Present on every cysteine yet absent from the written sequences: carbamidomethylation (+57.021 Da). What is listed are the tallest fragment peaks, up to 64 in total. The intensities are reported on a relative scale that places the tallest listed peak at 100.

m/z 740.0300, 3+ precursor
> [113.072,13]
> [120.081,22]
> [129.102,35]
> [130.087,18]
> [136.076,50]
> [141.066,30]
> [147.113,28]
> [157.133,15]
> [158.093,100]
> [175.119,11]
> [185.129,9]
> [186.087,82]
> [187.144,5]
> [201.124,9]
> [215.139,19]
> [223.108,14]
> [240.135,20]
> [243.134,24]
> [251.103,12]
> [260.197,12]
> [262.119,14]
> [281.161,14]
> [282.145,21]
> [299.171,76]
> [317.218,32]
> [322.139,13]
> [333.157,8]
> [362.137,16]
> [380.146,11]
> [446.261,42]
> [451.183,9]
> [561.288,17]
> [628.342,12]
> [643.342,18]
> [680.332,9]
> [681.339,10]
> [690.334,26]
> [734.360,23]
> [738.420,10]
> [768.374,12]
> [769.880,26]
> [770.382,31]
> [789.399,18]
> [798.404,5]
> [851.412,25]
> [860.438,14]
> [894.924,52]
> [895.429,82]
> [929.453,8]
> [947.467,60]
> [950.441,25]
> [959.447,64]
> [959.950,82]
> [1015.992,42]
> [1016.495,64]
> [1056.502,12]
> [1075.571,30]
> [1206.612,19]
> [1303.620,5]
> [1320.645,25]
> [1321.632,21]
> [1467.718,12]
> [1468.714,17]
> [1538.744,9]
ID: NALESYAFNM[Oxidation]KSVVSDEGLK
Confidence in the match: 90%
Modifications: oxidation on M10
Chemical formula: C96H152N24O34S
Mass error: +2.6 ppm
Cleavages seen: 7 of 19
From protein: Heat shock 70 kDa protein 1-like (HSPA1L, P34931)
Location: 542-561
Precursor neutral mass: 2217.068 Da
Assigned peaks: 120.081: F immonium | 129.102: y1-H2O | 130.087: y1-NH3 | 136.076: Y immonium | 147.113: y1 | 158.093: a2 | 186.087: b2 | 260.197: y2 | 281.161: b3-H2O | 282.145: b3-NH3 | 299.171: b3 | 317.218: y3 | 322.139: int(SYA) | 333.157: int(AFN) | 362.137: int(ESY-H2O) | 380.146: int(ESY) | 446.261: y4 | 451.183: int(ESYA) | 561.288: y5 | 734.360: parent-NH3 3+

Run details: The biological source of the sample is Homo sapiens. Cleavage enzyme: trypsin. Which fragmentation method? HCD.